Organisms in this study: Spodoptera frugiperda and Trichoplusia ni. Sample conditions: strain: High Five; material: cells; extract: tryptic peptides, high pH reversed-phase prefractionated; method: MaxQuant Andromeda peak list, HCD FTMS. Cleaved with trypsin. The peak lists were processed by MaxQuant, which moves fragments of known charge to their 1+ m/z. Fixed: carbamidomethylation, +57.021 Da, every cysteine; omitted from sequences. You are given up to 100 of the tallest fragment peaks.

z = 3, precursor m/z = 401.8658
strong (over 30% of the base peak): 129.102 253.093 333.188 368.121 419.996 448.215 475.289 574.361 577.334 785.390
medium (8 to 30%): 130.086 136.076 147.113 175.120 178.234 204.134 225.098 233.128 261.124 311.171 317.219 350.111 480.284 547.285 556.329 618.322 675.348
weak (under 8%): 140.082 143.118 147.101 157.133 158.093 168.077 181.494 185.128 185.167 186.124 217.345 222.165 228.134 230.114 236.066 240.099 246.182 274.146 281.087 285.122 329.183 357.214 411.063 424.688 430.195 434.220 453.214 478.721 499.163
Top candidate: DHDMKPYLGK 99%
PTMs: none | Molecular formula: C53H82N14O16S | Share of listed intensity explained: 39% | Cleavages seen: 8 of 9 | Measured neutral mass: 1202.576 Da | Residues the ladder does not order: D1-H2
Labelled peaks:
- 129.102: y(1)-H2O
- 368.121: b(3)
- 253.093: b(2)
- 577.334: y(5)
- 204.134: y(2)
- 136.076: Y immonium
- 317.219: y(3)
- 147.113: y(1)
- 350.111: b(3)-H2O
- 130.086: y(1)-NH3
- 225.098: a(2)
- 480.284: y(4)
- 186.124: y(2)-H2O
- 499.163: b(4)